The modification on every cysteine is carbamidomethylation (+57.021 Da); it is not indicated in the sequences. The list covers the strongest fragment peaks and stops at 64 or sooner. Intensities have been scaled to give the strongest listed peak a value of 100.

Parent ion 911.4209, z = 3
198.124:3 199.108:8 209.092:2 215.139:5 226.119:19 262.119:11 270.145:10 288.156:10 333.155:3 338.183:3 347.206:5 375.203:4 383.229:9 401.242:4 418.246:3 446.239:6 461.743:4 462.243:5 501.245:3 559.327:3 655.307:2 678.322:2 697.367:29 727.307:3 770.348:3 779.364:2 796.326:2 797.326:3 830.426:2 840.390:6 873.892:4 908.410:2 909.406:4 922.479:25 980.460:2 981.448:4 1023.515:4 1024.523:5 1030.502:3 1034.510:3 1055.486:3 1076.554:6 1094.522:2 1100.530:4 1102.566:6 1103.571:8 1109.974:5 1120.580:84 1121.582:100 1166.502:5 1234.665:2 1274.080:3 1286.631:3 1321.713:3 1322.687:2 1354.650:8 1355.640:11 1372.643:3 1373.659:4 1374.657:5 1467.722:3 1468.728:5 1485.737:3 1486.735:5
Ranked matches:
1. SVTLIN[Deamidated]NENNERYEFETIECTR [30%]
2. SVTLINNEN[Deamidated]NERYEFETIECTR [30%]
3. SVTLINN[Deamidated]ENNERYEFETIECTR [25%]
Precursor neutral mass: 2731.241 Da
Assigned peaks for the first candidate: 270.145 -> b3-H2O; 288.156 -> b3; 383.229 -> b4-H2O; 401.242 -> b4; 678.322 -> y5; 779.364 -> y6; 873.892 -> y13++; 908.410 -> y7; 1055.486 -> y8; 1100.530 -> b10; 1109.974 -> y17++; 1166.502 -> y18++

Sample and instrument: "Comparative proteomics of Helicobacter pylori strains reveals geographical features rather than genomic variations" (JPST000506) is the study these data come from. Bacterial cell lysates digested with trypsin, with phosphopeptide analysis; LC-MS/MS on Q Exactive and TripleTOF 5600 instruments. Digested with trypsin.